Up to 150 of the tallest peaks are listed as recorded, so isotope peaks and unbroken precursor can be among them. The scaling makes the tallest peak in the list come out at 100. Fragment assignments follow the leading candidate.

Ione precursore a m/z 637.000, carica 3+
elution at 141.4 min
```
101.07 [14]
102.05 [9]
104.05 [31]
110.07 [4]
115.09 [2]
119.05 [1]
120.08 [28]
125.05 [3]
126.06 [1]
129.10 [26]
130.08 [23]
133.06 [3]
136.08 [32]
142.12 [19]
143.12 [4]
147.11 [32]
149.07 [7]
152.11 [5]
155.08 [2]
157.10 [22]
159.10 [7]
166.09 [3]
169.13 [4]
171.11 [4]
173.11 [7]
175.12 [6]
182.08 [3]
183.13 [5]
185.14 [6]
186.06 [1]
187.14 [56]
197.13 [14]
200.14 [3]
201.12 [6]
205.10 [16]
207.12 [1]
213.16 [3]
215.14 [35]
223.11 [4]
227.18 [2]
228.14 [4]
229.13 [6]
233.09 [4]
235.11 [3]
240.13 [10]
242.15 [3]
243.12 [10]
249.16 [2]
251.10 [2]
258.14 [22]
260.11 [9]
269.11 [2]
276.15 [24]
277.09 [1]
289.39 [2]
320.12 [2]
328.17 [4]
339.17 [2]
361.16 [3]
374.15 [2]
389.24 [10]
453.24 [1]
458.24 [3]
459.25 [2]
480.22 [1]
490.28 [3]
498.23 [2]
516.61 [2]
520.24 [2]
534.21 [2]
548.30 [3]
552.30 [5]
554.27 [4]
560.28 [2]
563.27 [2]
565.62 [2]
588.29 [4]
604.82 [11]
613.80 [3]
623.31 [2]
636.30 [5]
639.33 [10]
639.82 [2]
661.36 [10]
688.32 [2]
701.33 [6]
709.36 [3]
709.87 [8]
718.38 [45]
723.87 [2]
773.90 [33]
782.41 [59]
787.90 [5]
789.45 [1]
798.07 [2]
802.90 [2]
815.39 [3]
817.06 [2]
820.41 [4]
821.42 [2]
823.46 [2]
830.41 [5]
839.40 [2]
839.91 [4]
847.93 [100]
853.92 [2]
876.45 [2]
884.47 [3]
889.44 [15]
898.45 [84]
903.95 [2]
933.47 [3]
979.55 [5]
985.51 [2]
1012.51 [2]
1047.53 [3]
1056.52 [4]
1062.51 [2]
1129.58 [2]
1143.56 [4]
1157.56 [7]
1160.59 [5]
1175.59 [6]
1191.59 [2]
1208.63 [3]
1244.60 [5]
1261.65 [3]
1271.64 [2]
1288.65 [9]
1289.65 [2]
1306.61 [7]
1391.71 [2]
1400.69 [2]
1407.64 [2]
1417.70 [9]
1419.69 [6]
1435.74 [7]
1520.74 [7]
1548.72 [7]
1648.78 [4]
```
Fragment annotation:
mz,ion
147.11,y1+
276.15,y2+
389.24,y3+
552.30,y4+
639.33,y5+
823.46,y7+
979.55,y8+
490.28,y8++
1208.63,y10+
604.82,y10++
661.36,y11++
1435.74,y12+
718.38,y12++
782.41,y13++
847.93,y14++
565.62,y14+++
898.45,y15++
215.14,b2+
588.29,b5+
1520.74,b13+
258.14,y2-H2O+
1191.59,y10-NH3+
709.87,y12-NH3++
773.90,y13-NH3++
889.44,y15-H2O++
197.13,b2-H2O+
328.17,b3-H2O+
187.14,a2+
560.28,a5+
200.14,int NL-CO
223.11,int SY-CO
228.14,int NL
233.09,int SY-H2O
251.10,int SY
260.11,int MQ
361.16,int TMQ
374.15,int MQN
101.07,Q immonium
102.05,E immonium
104.05,M immonium
136.08,Y immonium
Peptide: ITMQNLNDRLASYLEK [99%]
PTMs: none
Formula: C82H137N23O27S
Monoisotopic mass: 1907.9775 Da
Source protein: Keratin, type I cytoskeletal 13 (KRT13, P13646)
Protein positions: 106-121
Organism: Homo sapiens
Stretches of unproven order: N7-D8, L10-A11

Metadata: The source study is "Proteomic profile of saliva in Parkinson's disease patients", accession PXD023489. This one is from Homo sapiens. Sample conditions: material: saliva. Protease used: trypsin. Acquisition was done on Q Exactive.